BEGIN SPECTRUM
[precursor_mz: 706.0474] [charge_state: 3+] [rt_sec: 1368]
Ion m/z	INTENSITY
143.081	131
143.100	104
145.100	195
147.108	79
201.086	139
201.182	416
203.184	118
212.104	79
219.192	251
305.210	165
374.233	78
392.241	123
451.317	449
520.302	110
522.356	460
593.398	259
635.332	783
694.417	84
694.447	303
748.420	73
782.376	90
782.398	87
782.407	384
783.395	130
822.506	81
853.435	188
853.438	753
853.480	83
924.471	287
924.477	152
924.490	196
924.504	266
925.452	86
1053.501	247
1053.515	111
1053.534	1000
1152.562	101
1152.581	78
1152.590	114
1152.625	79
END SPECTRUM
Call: (+304.21)-SQDFAAEVAAQTAAK(+304.21) (confidence 99%)
PTMs: an iTRAQ 8-plex tag on the N-terminus and an iTRAQ 8-plex tag on K15
Precursor error: -10.3 ppm
Backbone bonds with an ion: 13 of 14
Taxon: Arachis hypogaea
Neutral mass: 2115.120 Da
Fragment assignments:
b3	635.332
y2	522.356
y1	451.317
y4	694.447
b6	924.471
y3	593.398
b5	853.435
cleaved tag	305.210
b1	392.241
b7	1053.515
b2	520.302
b4	782.398
y5	822.506
b8	1152.581

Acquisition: Source species: Arachis hypogaea. Recorded for this sample: run type: fraction series; material: shell; extract: high-pH reversed-phase peptide fraction; itraq channels: mixed treatment conditions. The digestion used trypsin. The peptides were measured on TripleTOF 5600.